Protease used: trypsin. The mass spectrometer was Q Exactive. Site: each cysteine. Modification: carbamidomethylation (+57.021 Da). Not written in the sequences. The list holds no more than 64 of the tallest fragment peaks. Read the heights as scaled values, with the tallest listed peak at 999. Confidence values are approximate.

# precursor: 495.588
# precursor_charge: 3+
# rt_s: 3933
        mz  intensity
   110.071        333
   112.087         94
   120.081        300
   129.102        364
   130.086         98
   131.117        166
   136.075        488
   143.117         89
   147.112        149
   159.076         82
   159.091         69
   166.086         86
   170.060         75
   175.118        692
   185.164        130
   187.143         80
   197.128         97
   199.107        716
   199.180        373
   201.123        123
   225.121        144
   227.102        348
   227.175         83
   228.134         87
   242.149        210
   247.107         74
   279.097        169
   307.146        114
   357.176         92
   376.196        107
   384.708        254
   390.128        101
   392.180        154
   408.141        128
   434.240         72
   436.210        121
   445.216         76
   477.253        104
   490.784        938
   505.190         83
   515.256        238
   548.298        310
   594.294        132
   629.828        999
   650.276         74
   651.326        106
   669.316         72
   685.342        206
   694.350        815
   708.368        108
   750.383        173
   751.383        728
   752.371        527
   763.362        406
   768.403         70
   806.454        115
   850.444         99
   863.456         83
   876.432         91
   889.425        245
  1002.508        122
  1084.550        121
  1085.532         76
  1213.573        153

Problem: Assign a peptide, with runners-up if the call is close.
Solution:
1. PEYDLVPRPQDR (confidence 99%)

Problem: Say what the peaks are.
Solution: 112.087 immonium R-NH3, 136.075 immonium Y, 175.118 y1, 197.128 int VP, 199.107 a2, 227.102 b2, 279.097 int YD, 376.196 y6-NH3++, 384.708 y6++, 390.128 int EYD-H2O, 392.180 int YDL, 408.141 int EYD, 434.240 y7++, 490.784 y8++, 505.190 b4, 515.256 y4, 548.298 y9++, 594.294 int PRPQD, 629.828 y10++, 685.342 y11-H2O++, 694.350 y11++, 751.383 y6-NH3, 768.403 y6, 850.444 y7-NH3

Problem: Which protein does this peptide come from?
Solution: NADH dehydrogenase [ubiquinone] 1 alpha subcomplex subunit 11 (MEDL_8582, A0A8S3QDK7), residues 2 to 13.

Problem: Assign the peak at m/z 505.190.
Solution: The peak at m/z 505.190 is b4: the first 4 residues (PEYD), charge 1+.